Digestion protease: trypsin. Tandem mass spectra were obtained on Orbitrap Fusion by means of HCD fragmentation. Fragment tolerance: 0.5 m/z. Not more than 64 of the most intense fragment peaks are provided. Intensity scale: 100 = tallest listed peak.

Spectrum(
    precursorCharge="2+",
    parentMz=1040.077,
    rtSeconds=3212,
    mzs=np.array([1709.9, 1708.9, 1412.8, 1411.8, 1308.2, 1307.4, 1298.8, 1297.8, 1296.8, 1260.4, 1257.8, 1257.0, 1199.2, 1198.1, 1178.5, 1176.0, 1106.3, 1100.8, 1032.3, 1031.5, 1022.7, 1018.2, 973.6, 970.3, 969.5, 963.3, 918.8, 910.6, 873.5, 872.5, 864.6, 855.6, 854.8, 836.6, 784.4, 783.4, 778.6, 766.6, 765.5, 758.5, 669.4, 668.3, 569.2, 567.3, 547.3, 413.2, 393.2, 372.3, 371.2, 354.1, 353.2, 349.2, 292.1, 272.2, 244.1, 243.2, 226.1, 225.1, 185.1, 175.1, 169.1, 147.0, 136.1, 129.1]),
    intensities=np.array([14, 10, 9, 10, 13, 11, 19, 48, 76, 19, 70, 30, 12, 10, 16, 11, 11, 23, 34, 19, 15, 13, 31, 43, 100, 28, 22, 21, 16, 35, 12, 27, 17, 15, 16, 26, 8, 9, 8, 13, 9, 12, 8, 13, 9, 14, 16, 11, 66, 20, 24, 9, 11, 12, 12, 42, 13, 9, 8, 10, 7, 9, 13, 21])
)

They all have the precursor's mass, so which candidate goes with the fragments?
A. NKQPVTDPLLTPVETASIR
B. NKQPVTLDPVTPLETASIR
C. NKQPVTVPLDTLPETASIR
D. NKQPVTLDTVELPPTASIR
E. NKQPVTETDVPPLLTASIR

Option A. Matches among the b and y ions: 17 for A, 12 for B, 12 for C, 13 for D and 11 for E.

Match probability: 99%
Assigned peaks:
y1: 175.1
b2-H2O: 225.1
b2-NH3: 226.1
b2: 243.2
b3-H2O: 353.2
b3: 371.2
b3 isotope: 372.3
y5: 547.3
b5: 567.3
b6: 668.3
b7-H2O: 765.5
b7: 783.4
b7 isotope: 784.4
y8: 872.5
y8 isotope: 873.5
y9: 973.6
y12: 1296.8
y12 isotope: 1297.8
y13: 1411.8
y13 isotope: 1412.8
y16: 1708.9